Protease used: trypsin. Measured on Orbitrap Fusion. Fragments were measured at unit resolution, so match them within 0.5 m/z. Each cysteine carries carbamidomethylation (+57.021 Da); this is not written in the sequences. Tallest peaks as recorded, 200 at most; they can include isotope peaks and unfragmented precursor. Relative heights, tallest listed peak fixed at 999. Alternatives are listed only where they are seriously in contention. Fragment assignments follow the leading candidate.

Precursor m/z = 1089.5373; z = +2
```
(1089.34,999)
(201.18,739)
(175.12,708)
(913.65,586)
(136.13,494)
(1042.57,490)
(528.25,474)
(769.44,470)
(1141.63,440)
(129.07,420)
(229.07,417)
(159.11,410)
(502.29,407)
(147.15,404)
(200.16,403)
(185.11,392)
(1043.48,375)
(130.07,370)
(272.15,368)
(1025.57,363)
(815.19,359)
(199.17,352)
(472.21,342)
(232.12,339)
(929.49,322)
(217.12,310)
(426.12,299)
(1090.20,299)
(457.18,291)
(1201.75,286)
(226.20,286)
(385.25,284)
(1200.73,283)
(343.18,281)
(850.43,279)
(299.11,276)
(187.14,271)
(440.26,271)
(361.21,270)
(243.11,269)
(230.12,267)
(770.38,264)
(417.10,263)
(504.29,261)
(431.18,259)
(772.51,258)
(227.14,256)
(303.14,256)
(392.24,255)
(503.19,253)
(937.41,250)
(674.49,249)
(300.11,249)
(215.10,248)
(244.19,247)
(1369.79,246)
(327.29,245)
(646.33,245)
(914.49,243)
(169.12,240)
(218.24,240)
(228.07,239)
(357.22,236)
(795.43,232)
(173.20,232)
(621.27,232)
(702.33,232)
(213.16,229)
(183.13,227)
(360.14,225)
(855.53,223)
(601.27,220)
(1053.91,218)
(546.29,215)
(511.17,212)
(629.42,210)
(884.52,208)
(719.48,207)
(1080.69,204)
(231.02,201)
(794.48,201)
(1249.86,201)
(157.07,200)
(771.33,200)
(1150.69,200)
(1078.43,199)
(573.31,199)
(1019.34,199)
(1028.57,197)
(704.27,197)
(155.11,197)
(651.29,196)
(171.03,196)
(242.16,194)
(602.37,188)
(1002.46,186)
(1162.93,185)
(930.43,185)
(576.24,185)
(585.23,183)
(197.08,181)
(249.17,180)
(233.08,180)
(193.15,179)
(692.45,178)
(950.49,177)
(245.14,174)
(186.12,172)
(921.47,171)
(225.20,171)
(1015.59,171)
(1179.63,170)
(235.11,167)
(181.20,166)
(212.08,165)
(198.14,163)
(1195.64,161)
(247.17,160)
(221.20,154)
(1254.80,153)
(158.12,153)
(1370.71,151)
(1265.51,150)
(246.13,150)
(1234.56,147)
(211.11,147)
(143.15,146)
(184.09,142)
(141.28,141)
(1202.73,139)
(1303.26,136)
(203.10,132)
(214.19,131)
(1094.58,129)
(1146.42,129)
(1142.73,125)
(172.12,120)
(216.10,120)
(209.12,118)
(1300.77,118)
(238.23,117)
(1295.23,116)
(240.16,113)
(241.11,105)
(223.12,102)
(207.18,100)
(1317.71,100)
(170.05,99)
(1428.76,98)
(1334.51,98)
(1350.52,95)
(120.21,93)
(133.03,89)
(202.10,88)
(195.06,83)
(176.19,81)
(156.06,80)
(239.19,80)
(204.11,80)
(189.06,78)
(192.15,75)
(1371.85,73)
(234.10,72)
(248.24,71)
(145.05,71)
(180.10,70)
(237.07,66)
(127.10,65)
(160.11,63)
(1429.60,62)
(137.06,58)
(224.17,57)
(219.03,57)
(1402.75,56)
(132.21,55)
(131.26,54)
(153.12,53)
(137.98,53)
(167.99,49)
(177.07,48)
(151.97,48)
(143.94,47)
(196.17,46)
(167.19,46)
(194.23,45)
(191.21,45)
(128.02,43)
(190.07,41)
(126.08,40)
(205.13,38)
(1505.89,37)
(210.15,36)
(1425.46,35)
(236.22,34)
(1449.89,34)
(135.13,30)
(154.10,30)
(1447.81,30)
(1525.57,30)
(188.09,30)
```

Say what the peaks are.
m/z 175.12: y1 +R
m/z 303.14: y2 +Q
m/z 528.25: y5 +GPA
m/z 629.42: y6 +T
m/z 929.49: y9 +NSV
m/z 1042.57: y10 +L
m/z 1141.63: y11 +V
m/z 1254.80: y12 +I
m/z 1369.79: y13 +D
m/z 217.12: b2 +TD
m/z 157.07: y1-H2O
m/z 472.21: b5-H2O
m/z 1019.34: b10-H2O
m/z 189.06: a2
m/z 1080.69: precursor-H2O(2+)
m/z 136.13: immonium Y
m/z 930.43: y9 M+1
m/z 1043.48: y10 M+1
m/z 1142.73: y11 M+1
m/z 1370.71: y13 M+1

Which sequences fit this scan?
TDTDGYGVDIVLNSVTGPAQR (prob. 99%)